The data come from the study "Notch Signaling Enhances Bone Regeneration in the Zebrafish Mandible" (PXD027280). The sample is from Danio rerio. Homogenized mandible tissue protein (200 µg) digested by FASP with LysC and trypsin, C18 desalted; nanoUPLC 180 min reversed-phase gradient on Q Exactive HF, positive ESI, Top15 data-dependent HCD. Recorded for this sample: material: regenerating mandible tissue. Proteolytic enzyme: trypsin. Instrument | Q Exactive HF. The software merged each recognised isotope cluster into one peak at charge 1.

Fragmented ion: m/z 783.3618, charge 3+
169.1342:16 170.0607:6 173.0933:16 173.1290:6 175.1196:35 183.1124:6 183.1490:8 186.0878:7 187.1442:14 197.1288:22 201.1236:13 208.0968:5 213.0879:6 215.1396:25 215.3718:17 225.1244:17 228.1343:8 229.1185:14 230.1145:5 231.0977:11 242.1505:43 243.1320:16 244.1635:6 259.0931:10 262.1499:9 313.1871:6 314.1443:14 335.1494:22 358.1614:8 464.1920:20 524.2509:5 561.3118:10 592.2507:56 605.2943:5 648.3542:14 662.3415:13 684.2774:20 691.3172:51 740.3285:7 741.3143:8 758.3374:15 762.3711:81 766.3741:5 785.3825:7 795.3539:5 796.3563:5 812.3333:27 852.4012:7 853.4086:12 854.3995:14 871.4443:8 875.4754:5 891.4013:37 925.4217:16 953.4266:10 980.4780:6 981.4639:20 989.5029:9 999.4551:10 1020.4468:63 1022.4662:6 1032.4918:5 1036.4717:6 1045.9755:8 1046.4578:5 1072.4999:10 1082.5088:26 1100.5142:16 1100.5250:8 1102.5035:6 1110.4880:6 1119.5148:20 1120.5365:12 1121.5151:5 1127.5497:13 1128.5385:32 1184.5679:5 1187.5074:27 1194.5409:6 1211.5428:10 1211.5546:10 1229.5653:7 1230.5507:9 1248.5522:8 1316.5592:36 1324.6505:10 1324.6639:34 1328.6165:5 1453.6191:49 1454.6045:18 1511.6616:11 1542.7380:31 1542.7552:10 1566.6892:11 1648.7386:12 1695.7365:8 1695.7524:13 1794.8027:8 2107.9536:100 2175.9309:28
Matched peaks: y1 175.1196, a2 215.1396, b2-H2O 225.1244, b2 243.1320, y2 335.1494, int EVE 358.1614, y3 464.1920, y4 592.2507, y5 691.3172, b7-H2O 740.3285, b7-NH3 741.3143, b7 758.3374, y6 762.3711, b8-H2O 853.4086, b8-NH3 854.3995, y7 891.4013, b9-H2O 981.4639, b9 999.4551, y8 1020.4468, b10-H2O 1082.5088, b10 1100.5250, y9-NH3 1102.5035, y9 1119.5148, b11-H2O 1211.5546, b11 1229.5653, y10-H2O 1230.5507, y10 1248.5522, b12 1328.6165
Putative peptide: LEGDNTQLQTEVEEAVQEC[Carbamidomethyl]R [0.98]
Molecular formula: C94H154N28O40S
Calculated mass: 2347.0598 Da
Error: +1.6 ppm
Intensity explained: 38%
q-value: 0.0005
Neutral mass: 2347.064 Da
Order not fixed by the main ion series: L1-E2, G3-Q7, L8-Q9